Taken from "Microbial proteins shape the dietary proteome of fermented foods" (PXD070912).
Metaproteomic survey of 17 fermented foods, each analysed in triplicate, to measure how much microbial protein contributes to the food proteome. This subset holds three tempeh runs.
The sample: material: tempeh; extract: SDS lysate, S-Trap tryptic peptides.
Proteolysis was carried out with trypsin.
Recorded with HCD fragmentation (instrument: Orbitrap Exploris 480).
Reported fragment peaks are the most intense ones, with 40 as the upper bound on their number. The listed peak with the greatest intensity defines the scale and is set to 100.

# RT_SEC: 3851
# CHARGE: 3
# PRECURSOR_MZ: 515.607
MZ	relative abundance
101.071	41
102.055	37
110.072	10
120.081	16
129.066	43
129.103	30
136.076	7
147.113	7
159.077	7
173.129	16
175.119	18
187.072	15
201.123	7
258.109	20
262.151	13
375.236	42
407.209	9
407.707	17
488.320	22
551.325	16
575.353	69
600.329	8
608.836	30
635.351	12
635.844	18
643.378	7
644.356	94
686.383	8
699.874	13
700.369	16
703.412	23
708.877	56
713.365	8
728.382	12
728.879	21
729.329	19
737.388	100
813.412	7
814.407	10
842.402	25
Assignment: AGEADRELQSILSR
Reliability: 99%
PTMs: none
Calculated mass: 1543.7954 Da
Share of listed intensity explained: 86%
Observed mass: 1543.799 Da
Annotation: a2 (101.071), Imm-E (102.055), b2 (129.066), GE-CO internal (159.077), SI-CO internal (173.129), y1 (175.119), GE internal (187.072), SI internal (201.123), b3 (258.109), y2 (262.151), y3 (375.236), y4 (488.320), y9 2+ (551.325), y5 (575.353), y10-NH3 2+ (600.329), y10 2+ (608.836), y11-H2O 2+ (635.351), y11-NH3 2+ (635.844), y11 2+ (644.356), y6-NH3 (686.383), y12-H2O 2+ (699.874), y12-NH3 2+ (700.369), y6 (703.412), y12 2+ (708.877), y13-H2O 2+ (728.382), y13-NH3 2+ (728.879), y13 2+ (737.388), a8 (814.407), b8 (842.402)